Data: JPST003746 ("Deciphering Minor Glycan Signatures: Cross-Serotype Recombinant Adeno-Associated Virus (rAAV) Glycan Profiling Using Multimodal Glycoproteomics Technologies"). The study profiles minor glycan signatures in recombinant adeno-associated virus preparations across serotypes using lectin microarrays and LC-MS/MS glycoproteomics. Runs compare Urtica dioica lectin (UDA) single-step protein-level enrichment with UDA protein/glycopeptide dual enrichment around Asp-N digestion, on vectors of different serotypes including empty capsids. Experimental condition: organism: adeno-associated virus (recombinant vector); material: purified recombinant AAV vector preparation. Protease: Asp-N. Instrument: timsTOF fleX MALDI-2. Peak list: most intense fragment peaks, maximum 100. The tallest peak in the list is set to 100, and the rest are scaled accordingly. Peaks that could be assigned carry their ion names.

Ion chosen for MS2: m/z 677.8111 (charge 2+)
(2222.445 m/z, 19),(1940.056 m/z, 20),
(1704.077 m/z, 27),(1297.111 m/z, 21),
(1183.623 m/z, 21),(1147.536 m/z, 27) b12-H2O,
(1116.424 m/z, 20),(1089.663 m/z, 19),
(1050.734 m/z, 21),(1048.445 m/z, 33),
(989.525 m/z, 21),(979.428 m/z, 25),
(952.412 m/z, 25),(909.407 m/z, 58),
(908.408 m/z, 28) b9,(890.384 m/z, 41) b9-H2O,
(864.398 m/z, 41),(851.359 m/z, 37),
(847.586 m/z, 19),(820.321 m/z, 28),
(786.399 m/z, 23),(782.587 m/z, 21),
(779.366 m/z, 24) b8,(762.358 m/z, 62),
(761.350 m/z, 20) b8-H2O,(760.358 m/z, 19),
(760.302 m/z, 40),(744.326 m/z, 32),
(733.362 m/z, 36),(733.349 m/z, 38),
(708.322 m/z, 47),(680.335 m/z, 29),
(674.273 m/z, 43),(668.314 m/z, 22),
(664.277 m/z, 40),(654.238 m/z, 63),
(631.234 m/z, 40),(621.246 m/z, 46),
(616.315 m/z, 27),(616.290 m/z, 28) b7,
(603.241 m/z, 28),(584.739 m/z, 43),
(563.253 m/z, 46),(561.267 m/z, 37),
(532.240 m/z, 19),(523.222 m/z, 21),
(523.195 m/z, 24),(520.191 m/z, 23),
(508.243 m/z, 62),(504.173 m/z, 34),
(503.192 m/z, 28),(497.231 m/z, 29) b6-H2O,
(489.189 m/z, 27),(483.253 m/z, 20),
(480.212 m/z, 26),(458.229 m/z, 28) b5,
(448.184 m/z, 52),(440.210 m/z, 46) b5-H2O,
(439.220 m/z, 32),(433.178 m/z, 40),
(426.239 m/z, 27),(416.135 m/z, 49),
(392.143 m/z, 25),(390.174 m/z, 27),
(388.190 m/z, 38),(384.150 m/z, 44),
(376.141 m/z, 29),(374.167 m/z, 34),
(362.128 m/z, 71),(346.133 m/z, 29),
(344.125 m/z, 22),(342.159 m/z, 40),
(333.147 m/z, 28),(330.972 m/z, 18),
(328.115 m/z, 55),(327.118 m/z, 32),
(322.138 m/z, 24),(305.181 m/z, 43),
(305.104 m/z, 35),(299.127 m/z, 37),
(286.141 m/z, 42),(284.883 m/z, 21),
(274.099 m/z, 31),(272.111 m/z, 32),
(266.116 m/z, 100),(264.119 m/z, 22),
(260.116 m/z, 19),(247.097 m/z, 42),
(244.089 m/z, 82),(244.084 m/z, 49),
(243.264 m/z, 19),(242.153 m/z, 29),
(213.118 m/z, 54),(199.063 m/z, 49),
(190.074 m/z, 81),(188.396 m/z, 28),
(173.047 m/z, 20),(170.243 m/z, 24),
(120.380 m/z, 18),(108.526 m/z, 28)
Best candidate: DGALTGTYESAVGN
Certainty: 65%
Precursor neutral mass: 1353.608 Da